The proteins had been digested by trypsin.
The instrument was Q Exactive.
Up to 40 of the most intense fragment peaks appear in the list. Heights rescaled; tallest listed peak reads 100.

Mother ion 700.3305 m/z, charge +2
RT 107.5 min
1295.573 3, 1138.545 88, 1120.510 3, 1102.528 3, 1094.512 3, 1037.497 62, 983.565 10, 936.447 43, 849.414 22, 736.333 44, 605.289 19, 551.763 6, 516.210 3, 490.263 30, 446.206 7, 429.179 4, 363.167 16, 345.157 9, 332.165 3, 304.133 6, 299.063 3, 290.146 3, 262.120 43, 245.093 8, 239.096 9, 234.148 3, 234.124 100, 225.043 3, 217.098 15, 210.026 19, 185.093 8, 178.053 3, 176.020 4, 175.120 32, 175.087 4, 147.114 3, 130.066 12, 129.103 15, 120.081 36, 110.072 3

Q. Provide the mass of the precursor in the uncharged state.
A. It is 1398.646 Da, since (m/z − 1.00728) × 2 gives that value.

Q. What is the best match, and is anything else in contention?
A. {"NFTTSLMDSIDR": 0.99}

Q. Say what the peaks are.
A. 120.081 is immonium F; 175.120 is y1; 234.124 is a2; 245.093 is b2-NH3; 262.120 is b2; 290.146 is y2; 332.165 is internal SLM; 345.157 is b3-H2O; 363.167 is b3; 446.206 is b4-H2O; 490.263 is y4; 605.289 is y5; 736.333 is y6; 849.414 is y7; 936.447 is y8; 1037.497 is y9; 1138.545 is y10